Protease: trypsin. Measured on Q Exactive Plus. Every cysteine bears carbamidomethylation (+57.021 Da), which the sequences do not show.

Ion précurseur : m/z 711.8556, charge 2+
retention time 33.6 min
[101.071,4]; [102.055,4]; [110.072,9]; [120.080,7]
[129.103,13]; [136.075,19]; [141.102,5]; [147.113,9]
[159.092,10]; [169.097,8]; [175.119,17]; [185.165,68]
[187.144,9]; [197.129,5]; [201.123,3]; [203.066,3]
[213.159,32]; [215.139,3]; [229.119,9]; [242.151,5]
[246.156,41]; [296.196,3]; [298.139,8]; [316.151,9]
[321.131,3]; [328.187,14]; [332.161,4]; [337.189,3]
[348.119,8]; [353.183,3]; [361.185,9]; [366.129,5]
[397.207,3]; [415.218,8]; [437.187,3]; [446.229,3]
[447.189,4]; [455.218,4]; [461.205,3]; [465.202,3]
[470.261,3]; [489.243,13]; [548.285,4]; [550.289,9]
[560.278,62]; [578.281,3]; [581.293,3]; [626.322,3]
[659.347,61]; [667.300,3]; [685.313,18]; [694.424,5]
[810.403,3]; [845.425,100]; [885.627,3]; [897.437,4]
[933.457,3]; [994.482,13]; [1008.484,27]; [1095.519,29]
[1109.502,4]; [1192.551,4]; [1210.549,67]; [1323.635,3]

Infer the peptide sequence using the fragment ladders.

For the precursor at m/z 711.8556 in charge state 2+, the neutral mass is 1421.697 Da.

Starting from water plus a proton (19.018), the y series reads from the C-terminus:
y1 175.119: +156.101 = R
y2 246.156: +71.037 = A
y3 361.185: +115.029 = D
y4 489.243: +128.058 = Q
y5 560.278: +71.035 = A
y6 659.347: +99.069 = V
y7 845.425: +186.078 = W
y8 1008.484: +163.059 = Y
y9 1095.519: +87.035 = S
y10 1210.549: +115.030 = a gap consistent with D
y11 1323.635: +113.086 = L/I
Going from the last y ion to the whole peptide (MH+): 99.07 = V

Start at 1.007 (a proton) and follow the b series from the N-terminus:
b2 213.159: +212.152 = tentatively L/I + V, order unknown
b3 328.187: +115.028 = a gap consistent with D
b4 415.218: +87.031 = S
b5 578.281: +163.063 = Y

Putting the steps together: VL[115.028]SYWVAQDAR. This is not a full sequence. Leu and Ile weigh the same, so both are written L.

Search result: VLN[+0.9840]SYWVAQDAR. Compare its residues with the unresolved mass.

Gap 115.028 -> N[+0.9840] (115.027)
Calculated mass 1421.694 Da; observed 1421.697 Da.

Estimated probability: 99%
Identified fragments:
101.07 immonium Q
136.08 immonium Y
159.09 immonium W
175.12 y1
185.17 a2
201.12 internal-LN[+0.9840]-CO
203.07 internal-N[+0.9840]S
213.16 b2
229.12 internal-LN[+0.9840]
246.16 y2
298.14 internal-LN[+0.9840]S-H2O
316.15 internal-LN[+0.9840]S
328.19 b3
348.12 internal-N[+0.9840]SY-H2O
361.19 y3
366.13 internal-N[+0.9840]SY
397.21 b4-H2O
415.22 b4
489.24 y4
550.29 a5
560.28 y5
578.28 b5
659.35 y6
845.43 y7
1008.48 y8
1095.52 y9
1210.55 y10
1323.64 y11